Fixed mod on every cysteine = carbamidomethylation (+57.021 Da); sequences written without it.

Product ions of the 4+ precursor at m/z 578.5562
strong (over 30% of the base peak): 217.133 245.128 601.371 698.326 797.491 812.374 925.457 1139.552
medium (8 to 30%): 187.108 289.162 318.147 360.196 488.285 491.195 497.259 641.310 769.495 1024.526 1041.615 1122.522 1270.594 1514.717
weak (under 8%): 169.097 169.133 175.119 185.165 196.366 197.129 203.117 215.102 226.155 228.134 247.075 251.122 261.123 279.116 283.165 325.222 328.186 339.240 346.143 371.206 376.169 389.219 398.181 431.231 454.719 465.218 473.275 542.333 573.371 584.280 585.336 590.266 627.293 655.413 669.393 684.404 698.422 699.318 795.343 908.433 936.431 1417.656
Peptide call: KPYVLPVPFMN(+0.98)VLNGGSHAGGR (0.99)
Chemical formula: C105H163N29O28S
Calculated monoisotopic mass: 2310.1943 Da
Mass error: +0.6 ppm
Cleavages seen: 18 of 21
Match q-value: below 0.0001
Source protein: Enolase (SMACR_00379, A0A8S8ZQ61)
Species: Sordaria macrospora
Measured neutral mass: 2310.196 Da
Labelled peaks:
- 797.491: b7
- 601.371: b5
- 925.457: y10
- 812.374: y9
- 217.133: internal-PF-CO
- 1139.552: y12
- 245.128: internal-PF
- 698.326: y8
- 1270.594: y13
- 1024.526: y11
- 360.196: y4
- 1514.717: y15
- 187.108: internal-N(+0.98)V-CO
- 769.495: a7
- 1041.615: b9
- 488.285: b4
- 641.310: y7
- 289.162: y3
- 491.195: internal-PFMN(+0.98)
- 497.259: y5
- 1122.522: y12-NH3
- 473.275: internal-PYVL
- 215.102: internal-N(+0.98)V
- 261.123: internal-PY
- 908.433: y10-NH3
- 1417.656: y14
- 698.422: b6
- 590.266: internal-PFMN(+0.98)V
- 247.075: internal-MN(+0.98)
- 251.122: internal-FM-CO
- 169.133: internal-PV-CO
- 376.169: internal-PFM
- 795.343: y9-NH3
- 226.155: b2
- 573.371: a5
- 328.186: internal-N(+0.98)VL
- 454.719: y10-NH3++
- 627.293: y13-NH3++
- 197.129: internal-PV
- 371.206: b3-H2O
- 346.143: internal-MN(+0.98)V
- 389.219: b3
- 228.134: internal-LN
- 398.181: y9-NH3++
- 669.393: internal-PYVLPV
- 175.119: y1
- 279.116: internal-FM

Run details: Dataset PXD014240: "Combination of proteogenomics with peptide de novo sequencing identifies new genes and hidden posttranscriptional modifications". Organism: Sordaria macrospora. The sample: strain: R19027 (wild type); genotype: wild type; genome: PRJNA391581; material: mycelium; time: 7 days; medium: BMM liquid medium; method: trypsin digestion, pH 8. Enzyme: trypsin.